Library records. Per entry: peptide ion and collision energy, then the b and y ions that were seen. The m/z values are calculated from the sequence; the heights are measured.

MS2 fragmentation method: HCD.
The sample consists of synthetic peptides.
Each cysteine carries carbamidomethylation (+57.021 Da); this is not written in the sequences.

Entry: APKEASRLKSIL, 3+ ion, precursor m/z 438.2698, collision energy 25
mz 132.102 intens 50 y1
mz 169.097 intens 21 b2
mz 245.186 intens 7 y2
mz 426.235 intens 7 b4
mz 444.287 intens 14 y8^2
mz 491.296 intens 21 b9^2
mz 508.809 intens 32 y9^2
mz 534.812 intens 32 b10^2
mz 572.856 intens 100 y10^2
mz 591.354 intens 61 b11^2
mz 621.382 intens 57 y11^2

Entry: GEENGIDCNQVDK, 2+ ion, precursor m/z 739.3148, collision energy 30
mz 147.113 intens 15 y1
mz 187.071 intens 48 b2
mz 262.140 intens 29 y2
mz 316.114 intens 9 b3
mz 361.208 intens 15 y3
mz 603.310 intens 18 y5
mz 763.340 intens 33 y6
mz 878.367 intens 100 y7
mz 991.451 intens 24 y8
mz 1048.473 intens 35 y9
mz 1162.516 intens 13 y10
mz 1291.558 intens 3 y11

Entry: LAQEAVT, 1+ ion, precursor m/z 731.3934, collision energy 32
mz 185.128 intens 39 b2
mz 219.134 intens 10 y2
mz 313.187 intens 83 b3
mz 419.214 intens 4 y4
mz 442.230 intens 72 b4
mz 513.267 intens 100 b5
mz 547.272 intens 9 y5
mz 612.335 intens 20 b6

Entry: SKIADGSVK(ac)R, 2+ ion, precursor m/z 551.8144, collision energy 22
mz 175.119 intens 8 y1
mz 216.134 intens 78 b2
mz 329.218 intens 40 b3
mz 345.224 intens 5 y2
mz 400.255 intens 19 b4
mz 444.251 intens 4 y8^2
mz 508.298 intens 7 y9^2
mz 515.282 intens 68 b5
mz 531.325 intens 3 y4
mz 572.304 intens 2 b6
mz 588.346 intens 84 y5
mz 703.373 intens 37 y6
mz 774.410 intens 95 y7
mz 887.495 intens 100 y8
mz 928.510 intens 5 b9

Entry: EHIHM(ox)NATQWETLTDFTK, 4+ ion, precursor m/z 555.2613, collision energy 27
mz 147.113 intens 9 y1
mz 248.160 intens 8 y2
mz 267.109 intens 7 b2
mz 306.155 intens 4 y5^2
mz 332.647 intens 2 b5^2
mz 362.697 intens 4 y6^2
mz 380.193 intens 4 b3
mz 389.669 intens 5 b6^2
mz 395.229 intens 14 y3
mz 422.189 intens 6 b10^3
mz 425.187 intens 16 b7^2
mz 465.203 intens 4 b11^3
mz 475.711 intens 19 b8^2
mz 498.886 intens 6 b12^3
mz 510.256 intens 20 y4
mz 517.252 intens 7 b4
mz 539.740 intens 60 b9^2
mz 611.304 intens 86 y5
mz 632.780 intens 38 b10^2
mz 685.335 intens 2 y11^2
mz 697.301 intens 21 b11^2
mz 724.388 intens 39 y6
mz 747.825 intens 7 b12^2
mz 825.435 intens 100 y7
mz 849.367 intens 6 b7
mz 950.415 intens 7 b8
mz 954.478 intens 12 y8
mz 1078.474 intens 12 b9

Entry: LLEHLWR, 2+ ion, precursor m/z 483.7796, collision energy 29
mz 175.119 intens 11 y1
mz 227.175 intens 28 b2
mz 306.174 intens 42 y4^2
mz 356.218 intens 3 b3
mz 361.198 intens 24 y2
mz 370.696 intens 24 y5^2
mz 427.238 intens 42 y6^2
mz 474.282 intens 33 y3
mz 493.277 intens 7 b4
mz 606.361 intens 4 b5
mz 611.341 intens 52 y4
mz 740.384 intens 100 y5
mz 853.468 intens 22 y6

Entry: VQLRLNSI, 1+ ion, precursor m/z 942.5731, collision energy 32
mz 219.134 intens 5 y2
mz 228.134 intens 100 b2
mz 341.218 intens 26 b3
mz 446.261 intens 4 y4
mz 497.319 intens 78 b4
mz 602.362 intens 12 y5
mz 610.404 intens 13 b5
mz 715.446 intens 15 y6
mz 724.446 intens 20 b6
mz 811.478 intens 32 b7

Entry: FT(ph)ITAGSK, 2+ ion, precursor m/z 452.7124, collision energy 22
mz 147.113 intens 6 y1
mz 234.145 intens 3 y2
mz 291.166 intens 11 y3
mz 329.090 intens 33 b2
mz 362.203 intens 17 y4
mz 442.174 intens 2 b3
mz 463.251 intens 81 y5
mz 543.221 intens 2 b4
mz 576.335 intens 100 y6
mz 757.349 intens 30 y7